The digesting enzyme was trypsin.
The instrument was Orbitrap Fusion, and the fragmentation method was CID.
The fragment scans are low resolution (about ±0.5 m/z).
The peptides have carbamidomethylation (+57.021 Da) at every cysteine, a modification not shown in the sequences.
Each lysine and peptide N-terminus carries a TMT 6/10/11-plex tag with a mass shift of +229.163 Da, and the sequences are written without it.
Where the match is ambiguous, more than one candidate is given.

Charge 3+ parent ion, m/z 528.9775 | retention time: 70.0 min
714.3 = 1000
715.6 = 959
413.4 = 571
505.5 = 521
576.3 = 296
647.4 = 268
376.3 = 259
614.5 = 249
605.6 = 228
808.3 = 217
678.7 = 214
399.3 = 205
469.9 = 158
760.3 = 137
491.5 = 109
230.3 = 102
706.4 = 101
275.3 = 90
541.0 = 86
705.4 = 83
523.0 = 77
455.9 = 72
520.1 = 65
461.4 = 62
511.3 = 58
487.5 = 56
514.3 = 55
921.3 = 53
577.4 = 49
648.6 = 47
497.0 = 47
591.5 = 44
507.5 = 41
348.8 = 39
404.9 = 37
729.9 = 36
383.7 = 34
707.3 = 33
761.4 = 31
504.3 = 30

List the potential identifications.
YRFEIAAEK
How sure: 99%

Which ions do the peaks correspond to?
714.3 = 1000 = ?
715.6 = 959 = ?
413.4 = 571 = b4^2
505.5 = 521 = b6^2 or y2
576.3 = 296 = y3
647.4 = 268 = y4
376.3 = 259 = y1
614.5 = 249 = ?
605.6 = 228 = b8^2
808.3 = 217 = ?
678.7 = 214 = ?
399.3 = 205 = ?
469.9 = 158 = b5^2
760.3 = 137 = y5
491.5 = 109 = ?
230.3 = 102 = ?
706.4 = 101 = ?
275.3 = 90 = b2^2
541.0 = 86 = b7^2
705.4 = 83 = ?
523.0 = 77 = prec-H2O^3
455.9 = 72 = ?
520.1 = 65 = ?
461.4 = 62 = ?
511.3 = 58 = ?
487.5 = 56 = ?
514.3 = 55 = ?
921.3 = 53 = ?
577.4 = 49 = y3 iso1
648.6 = 47 = y4 iso1
497.0 = 47 = ?
591.5 = 44 = ?
507.5 = 41 = ?
348.8 = 39 = b3^2
404.9 = 37 = ?
729.9 = 36 = ?
383.7 = 34 = ?
707.3 = 33 = ?
761.4 = 31 = y5 iso1
504.3 = 30 = ?